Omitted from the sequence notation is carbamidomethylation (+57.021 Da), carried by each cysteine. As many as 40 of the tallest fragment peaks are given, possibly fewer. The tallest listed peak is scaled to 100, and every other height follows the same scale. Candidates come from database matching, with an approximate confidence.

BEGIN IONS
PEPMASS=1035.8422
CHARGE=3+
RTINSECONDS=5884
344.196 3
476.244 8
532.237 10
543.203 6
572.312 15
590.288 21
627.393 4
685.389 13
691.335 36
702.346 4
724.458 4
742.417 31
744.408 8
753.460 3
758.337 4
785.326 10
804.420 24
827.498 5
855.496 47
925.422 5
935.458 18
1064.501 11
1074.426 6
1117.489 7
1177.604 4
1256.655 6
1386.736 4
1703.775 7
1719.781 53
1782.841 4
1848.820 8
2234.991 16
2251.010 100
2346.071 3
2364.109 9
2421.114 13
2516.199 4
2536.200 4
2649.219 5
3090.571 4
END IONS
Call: MVILDIGLPTGFEPENSDLEMLTNSVDR [confident]
Monoisotopic mass: 3104.5046 Da | Precursor mass error: +0.1 ppm | Cleavages seen: 14 of 27 | Protein: Complement C3-like (LOC113065133, A0A6P6M5W1)
Peak annotations:
* 344.196 = b3
* 476.244 = y4
* 532.237 = int(PTGFE)
* 543.203 = int(PENSD)
* 572.312 = b5
* 590.288 = y5
* 685.389 = b6
* 691.335 = y6
* 742.417 = b7
* 804.420 = y7
* 827.498 = a8
* 855.496 = b8
* 935.458 = y8
* 1064.501 = y9
* 1117.489 = y20-17^2
* 1386.736 = b13
* 1719.781 = y15
* 1848.820 = y16
* 2251.010 = y20
* 2346.071 = y21-18
* 2364.109 = y21
* 2421.114 = y22
* 2516.199 = b23
* 2649.219 = y24

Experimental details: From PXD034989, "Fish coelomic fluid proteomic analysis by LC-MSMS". Digest: trypsin. Data were collected on timsTOF Pro.